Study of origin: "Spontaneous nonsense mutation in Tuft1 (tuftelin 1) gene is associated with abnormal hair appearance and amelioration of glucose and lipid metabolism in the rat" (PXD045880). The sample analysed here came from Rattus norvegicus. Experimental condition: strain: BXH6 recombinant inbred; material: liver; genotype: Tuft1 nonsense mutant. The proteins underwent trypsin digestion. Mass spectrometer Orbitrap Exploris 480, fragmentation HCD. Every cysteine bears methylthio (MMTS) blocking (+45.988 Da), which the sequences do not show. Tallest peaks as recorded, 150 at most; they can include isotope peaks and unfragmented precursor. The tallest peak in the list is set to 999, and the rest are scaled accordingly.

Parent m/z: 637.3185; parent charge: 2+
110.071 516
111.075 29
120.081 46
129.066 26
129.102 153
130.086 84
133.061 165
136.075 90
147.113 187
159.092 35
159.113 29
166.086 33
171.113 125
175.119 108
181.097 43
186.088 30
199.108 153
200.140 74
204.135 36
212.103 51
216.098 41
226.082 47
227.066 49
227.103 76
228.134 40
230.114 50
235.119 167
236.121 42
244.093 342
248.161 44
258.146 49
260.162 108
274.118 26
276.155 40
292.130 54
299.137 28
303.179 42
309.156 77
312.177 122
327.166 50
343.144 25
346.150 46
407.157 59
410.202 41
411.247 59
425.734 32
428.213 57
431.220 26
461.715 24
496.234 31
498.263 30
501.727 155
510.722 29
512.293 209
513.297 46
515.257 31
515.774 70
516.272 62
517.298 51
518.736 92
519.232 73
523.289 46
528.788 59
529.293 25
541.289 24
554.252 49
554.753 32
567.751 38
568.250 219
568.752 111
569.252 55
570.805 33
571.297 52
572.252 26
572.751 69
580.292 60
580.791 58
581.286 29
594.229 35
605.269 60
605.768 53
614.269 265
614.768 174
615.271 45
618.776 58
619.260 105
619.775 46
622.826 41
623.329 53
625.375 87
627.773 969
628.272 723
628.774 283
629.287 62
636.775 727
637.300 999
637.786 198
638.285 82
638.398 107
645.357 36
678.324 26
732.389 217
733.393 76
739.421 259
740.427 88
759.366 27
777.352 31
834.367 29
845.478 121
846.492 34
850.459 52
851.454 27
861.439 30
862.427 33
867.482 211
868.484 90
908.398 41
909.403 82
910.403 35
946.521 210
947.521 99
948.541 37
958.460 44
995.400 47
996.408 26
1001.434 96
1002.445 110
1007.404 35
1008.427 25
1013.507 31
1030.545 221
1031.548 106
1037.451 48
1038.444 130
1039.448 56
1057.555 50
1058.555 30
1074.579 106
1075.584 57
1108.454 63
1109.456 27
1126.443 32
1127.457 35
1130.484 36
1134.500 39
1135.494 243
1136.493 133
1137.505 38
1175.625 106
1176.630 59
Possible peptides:
1. DQYQNITVHR | 0.99
Modifications: none
Monoisotopic mass: 1272.6211 Da
Precursor error: +1.1 ppm
Cleavages seen: 8 of 9
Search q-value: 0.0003
From protein: X-ray repair cross complementing 5 (Xrcc5, A0ABK0LB79)
Position in protein: 216-225
Stretches of unproven order: D1-Q2
Peaks accounted for: y1 +R = 175.119, y2 +H = 312.177, y3 +V = 411.247, y4 +T = 512.293, y5 +I = 625.375, y6 +N = 739.421, y7 +Q = 867.482, y8 +Y = 1030.545, y8^2+ = 515.774, b2 +DQ = 244.093, b3 +Y = 407.157, y7-17 = 850.459, y7-17^2+ = 425.734, y8-17 = 1013.507, y9-18^2+ = 570.805, y9-17^2+ = 571.297, b2-18 = 226.082, b2-17 = 227.066, a2 = 216.098, imm(H) = 110.071, imm(Y) = 136.075, imm(H) 13C = 111.075, y4 13C = 513.297, y8^2+ 13C = 516.272, y6 13C = 740.427, y7 13C = 868.484, y8 13C = 1031.548